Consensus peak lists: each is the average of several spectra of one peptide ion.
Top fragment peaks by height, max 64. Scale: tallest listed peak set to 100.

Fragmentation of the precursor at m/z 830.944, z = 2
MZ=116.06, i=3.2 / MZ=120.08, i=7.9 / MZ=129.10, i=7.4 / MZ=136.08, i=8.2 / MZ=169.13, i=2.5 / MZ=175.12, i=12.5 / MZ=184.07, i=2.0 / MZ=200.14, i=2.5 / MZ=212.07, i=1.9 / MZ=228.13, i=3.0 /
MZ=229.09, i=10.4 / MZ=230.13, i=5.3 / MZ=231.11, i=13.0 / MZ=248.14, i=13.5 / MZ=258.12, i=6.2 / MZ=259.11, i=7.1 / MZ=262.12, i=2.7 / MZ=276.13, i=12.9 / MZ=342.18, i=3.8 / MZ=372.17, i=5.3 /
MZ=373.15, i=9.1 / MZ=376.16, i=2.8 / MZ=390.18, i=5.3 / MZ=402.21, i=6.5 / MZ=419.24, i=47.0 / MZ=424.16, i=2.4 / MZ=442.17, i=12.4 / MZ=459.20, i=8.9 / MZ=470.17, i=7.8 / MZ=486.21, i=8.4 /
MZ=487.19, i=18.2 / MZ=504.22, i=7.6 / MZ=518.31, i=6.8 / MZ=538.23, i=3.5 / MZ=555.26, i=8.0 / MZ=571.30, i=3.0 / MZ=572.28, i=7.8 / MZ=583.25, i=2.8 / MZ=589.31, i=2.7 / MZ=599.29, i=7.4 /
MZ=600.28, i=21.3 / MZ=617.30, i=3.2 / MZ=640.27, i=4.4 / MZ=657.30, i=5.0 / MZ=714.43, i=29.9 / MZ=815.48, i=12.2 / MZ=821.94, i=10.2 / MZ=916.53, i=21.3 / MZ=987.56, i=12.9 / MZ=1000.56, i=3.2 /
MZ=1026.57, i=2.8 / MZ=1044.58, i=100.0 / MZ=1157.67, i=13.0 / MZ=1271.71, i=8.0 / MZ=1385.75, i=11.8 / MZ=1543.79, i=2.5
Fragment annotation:
* 1044.58 = y10+
* 419.24 = y3+
* 714.43 = y6+
* 916.53 = y8+
* 600.28 = b5-NH3+
* 487.19 = b4-NH3+
* 248.14 = a2+
* 1157.67 = y11+
* 987.56 = y9+
* 276.13 = b2+
* 175.12 = y1+
* 815.48 = y7+
* 1385.75 = y13+
* 229.09 = internal NN
* 821.94 = precursor-H2O++
* 373.15 = b3-NH3+
* 486.21 = b4-H2O+
* 1271.71 = y12+
* 120.08 = immonium F
* 504.22 = b4+
* 599.29 = b5-H2O+
* 259.11 = b2-NH3+
* 518.31 = y4+
* 402.21 = y3-NH3+
* 258.12 = b2-H2O+
* 390.18 = b3+
* 372.17 = b3-H2O+
* 657.30 = b6-NH3+
* 342.18 = internal NNI
* 617.30 = b5+
* 228.13 = internal NI
* 376.16 = internal FNN
* 1026.57 = y10-H2O+
* 262.12 = internal FN
* 589.31 = a5+
* 200.14 = internal NI-CO
Putative IDs: {"QFNNIGATTPVVPFR": "99%"}
PTMs: none | Calculated monoisotopic mass: 1659.8733 Da | Explained intensity: 81% | Backbone bonds with an ion: 11 of 14 | Order not shown by the fragments: Q1-F2, P10-V11, P13-F14

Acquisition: Organism of origin: Escherichia coli. MS/MS fragmentation: HCD.